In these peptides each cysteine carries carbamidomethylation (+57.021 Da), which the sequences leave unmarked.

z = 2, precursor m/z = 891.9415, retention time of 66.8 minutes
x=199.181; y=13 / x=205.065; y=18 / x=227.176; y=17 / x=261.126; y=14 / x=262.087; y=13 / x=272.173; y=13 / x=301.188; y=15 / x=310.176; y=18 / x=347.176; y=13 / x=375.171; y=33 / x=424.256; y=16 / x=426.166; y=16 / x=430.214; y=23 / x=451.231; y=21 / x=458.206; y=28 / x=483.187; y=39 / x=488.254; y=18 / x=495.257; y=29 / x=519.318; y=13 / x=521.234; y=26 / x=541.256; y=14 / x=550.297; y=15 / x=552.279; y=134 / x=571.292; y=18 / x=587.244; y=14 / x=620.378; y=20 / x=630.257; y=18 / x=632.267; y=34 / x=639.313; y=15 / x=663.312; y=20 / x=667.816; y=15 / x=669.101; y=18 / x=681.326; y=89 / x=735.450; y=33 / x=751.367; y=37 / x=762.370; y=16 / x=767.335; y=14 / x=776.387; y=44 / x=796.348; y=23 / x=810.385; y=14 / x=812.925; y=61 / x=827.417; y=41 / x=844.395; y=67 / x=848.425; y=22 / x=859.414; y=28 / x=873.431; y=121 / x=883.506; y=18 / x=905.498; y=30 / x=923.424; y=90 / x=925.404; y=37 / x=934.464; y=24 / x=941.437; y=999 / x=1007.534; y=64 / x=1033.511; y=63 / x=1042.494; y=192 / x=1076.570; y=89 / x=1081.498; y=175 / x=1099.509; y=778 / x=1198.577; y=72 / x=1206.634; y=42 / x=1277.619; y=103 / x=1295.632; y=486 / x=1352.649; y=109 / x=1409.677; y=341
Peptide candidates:
1. ILM[+15.9949]GGPVGTPYEGGQYK | almost certain, 99%
Modifications: oxidation on M3; Intensity explained: 78%; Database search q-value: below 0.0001; Source protein: Ubiquitin-conjugating enzyme E2, putative (BN1205_041140, B9Q3D0); Position in protein: 36-52; Residues whose order the peaks leave open: G14-Q15, Y16-K17
Peak labels: y8 at 941.437, y10 at 1099.509, y12 at 1295.632, y14 at 1409.677, y9 at 1042.494, y10-H2O at 1081.498, y5 at 552.279, y13 at 1352.649, y12-H2O at 1277.619, y8-H2O at 923.424, y6 at 681.326, y11 at 1198.577, y7 at 844.395, int. PYEGGQ at 632.267, int. LM[+15.9949]GG at 375.171, y4 at 495.257, b7-CH4SO at 620.378, y6-H2O at 663.312, b5 at 488.254, y2 at 310.176, int. M[+15.9949]G at 205.065, b2 at 227.176, b5-CH4SO at 424.256, y13-H2O^2 at 667.816, y12-H2O^2 at 639.313, int. LM[+15.9949] at 261.126, y10-H2O^2 at 541.256, a2 at 199.181, int. M[+15.9949]GG at 262.087

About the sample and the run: The study covers Homo sapiens and Toxoplasma gondii RH. Recorded for this sample: strain: RH AP2XII-1 mAID / AP2XI-2 mAID; material: infected human foreskin fibroblast cells; genotype: AP2XII-1 and AP2XI-2 conditional double knockdown (auxin-inducible degron); treatment: indole-3-acetic acid (AP2 depletion); time: 48 h; medium: DMEM with 10% fetal bovine serum. Protease: trypsin. Source instrument: Q Exactive HF.